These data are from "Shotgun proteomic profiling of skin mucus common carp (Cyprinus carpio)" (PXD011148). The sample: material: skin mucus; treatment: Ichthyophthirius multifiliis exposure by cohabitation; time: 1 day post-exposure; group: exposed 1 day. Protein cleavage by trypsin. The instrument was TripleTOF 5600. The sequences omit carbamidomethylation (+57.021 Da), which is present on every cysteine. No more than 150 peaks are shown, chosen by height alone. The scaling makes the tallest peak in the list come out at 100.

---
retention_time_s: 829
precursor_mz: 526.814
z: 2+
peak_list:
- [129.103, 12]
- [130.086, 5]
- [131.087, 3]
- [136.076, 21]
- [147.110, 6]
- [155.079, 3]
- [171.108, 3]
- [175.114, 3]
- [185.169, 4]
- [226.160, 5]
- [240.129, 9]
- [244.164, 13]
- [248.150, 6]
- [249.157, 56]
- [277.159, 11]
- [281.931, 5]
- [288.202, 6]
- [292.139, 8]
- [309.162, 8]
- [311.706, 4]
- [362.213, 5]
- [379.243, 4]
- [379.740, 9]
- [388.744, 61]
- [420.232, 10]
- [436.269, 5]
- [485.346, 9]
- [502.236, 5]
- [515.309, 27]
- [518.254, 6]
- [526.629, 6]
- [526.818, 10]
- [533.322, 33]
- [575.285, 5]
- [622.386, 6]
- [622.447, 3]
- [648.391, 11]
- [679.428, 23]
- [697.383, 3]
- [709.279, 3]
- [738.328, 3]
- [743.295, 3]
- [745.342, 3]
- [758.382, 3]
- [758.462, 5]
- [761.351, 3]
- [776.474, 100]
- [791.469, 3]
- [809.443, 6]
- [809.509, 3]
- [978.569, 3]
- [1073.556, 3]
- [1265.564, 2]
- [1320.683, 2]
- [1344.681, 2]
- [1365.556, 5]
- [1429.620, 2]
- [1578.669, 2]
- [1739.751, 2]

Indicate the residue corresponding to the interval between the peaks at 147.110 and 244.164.
The distance between the peaks is 97.054, which fits the residue mass of proline (P), 97.053.

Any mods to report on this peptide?
Negative.

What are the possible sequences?
YLPGHKLPK
Confidence in the match: high, 99%
Could also be: none close

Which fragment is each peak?
y1 (147.110); y2 (244.164); y4 (485.346); y5^2 (311.706); y6 (679.428); y7 (776.474); y7^2 (388.744); b2 (277.159); y1-H2O (129.103); y1-NH3 (130.086); b7-H2O (791.469); a2 (249.157); precursor^2 (526.818); int PGH (292.139); int HKL (379.243); int GHKL (436.269); int PGHKL (533.322); imm Y (136.076)

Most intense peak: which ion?
The ion at m/z 776.474 is y7, corresponding to the last 7 residues (PGHKLPK), charge 1+.